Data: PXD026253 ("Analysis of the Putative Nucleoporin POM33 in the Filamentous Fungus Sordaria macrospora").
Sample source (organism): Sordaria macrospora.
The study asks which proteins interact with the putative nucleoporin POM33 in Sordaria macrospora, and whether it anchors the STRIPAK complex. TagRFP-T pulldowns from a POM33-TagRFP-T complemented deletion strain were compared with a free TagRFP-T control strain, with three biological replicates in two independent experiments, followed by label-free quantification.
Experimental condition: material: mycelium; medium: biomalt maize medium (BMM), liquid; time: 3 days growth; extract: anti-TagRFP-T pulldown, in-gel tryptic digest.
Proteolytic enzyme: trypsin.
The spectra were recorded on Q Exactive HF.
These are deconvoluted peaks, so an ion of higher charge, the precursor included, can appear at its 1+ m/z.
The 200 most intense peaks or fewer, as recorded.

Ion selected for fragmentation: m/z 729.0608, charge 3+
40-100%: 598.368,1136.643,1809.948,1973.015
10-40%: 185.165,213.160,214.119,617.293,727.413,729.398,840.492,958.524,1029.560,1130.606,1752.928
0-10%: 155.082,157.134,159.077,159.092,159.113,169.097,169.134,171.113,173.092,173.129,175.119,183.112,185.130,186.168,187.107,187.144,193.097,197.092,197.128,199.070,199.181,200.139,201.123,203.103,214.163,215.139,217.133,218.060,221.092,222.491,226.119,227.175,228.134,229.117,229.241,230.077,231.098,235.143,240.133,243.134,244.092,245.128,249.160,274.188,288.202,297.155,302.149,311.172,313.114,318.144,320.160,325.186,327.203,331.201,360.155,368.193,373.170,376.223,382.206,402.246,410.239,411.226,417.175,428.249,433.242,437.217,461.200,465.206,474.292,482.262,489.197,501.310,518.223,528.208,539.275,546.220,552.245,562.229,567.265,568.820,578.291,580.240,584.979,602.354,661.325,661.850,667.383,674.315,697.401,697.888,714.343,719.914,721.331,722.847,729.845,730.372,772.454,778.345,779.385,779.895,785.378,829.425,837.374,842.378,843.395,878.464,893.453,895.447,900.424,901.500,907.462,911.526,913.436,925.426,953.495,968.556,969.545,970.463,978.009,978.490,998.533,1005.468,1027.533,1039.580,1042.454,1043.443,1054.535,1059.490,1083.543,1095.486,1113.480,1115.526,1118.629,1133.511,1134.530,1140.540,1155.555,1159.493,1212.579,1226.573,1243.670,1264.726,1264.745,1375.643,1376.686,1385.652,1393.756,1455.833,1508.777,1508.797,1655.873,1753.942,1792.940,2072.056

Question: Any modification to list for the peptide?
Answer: No modifications to list.

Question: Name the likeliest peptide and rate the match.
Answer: LVYGPFDEKPAGALEPVQVR
How sure: 0.99

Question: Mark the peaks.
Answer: 175.12 y1 +R; 274.19 y2 +V; 402.25 y3 +Q; 501.31 y4 +V; 598.37 y5 +P; 727.41 y6 +E; 840.49 y7 +L; 911.53 y8 +A; 968.56 y9 +G; 1039.58 y10 +A; 1136.64 y11 +P; 568.82 y11^2; 1264.75 y12 +K; 1393.76 y13 +E; 697.40 y13^2; 1508.80 y14 +D; 1655.87 y15 +F; 1752.93 y16 +P; 1809.95 y17 +G; 1973.02 y18 +Y; 2072.06 y19 +V; 213.16 b2 +LV; 376.22 b3 +Y; 433.24 b4 +G; 1118.63 y11-H2O; 1792.94 y17-NH3; 978.01 y18-H2O^2; 978.49 y18-NH3^2; 1027.53 y19-H2O^2; 185.17 a2; 155.08 int(GP); 157.13 int(AL-CO); 169.10 int(PA); 169.13 int(PV-CO); 185.13 int(AL); 193.10 int(YG-CO); 197.13 int(PV); 200.14 int(VQ-CO); 215.14 int(LE-CO); 217.13 int(PF-CO); 221.09 int(YG); 226.12 int(PAG); 228.13 int(VQ); 243.13 int(LE); 245.13 int(PF); 297.16 int(PAGA); 302.15 int(GPF); 318.14 int(YGP); 320.16 int(VYG); 325.19 int(PVQ); 327.20 int(VQV); 360.16 int(PFD); 373.17 int(DEK); 410.24 int(PAGAL); 411.23 int(ALEP); 417.18 int(GPFD); 489.20 int(PFDE); 617.29 int(PFDEK); 714.34 int(PFDEKP); 186.17 a2 M+1; 214.16 b2 M+1; 1753.94 y16 M+1

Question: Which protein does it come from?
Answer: Dolichyl-diphosphooligosaccharide--protein glycosyltransferase subunit 1 (SMACR_05819, A0A8S8ZKJ2), residues 223 to 242.

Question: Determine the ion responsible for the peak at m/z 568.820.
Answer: At m/z 568.820: y11^2, corresponding to the last 11 residues (PAGALEPVQVR), charge 2+.

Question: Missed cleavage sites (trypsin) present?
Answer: None present.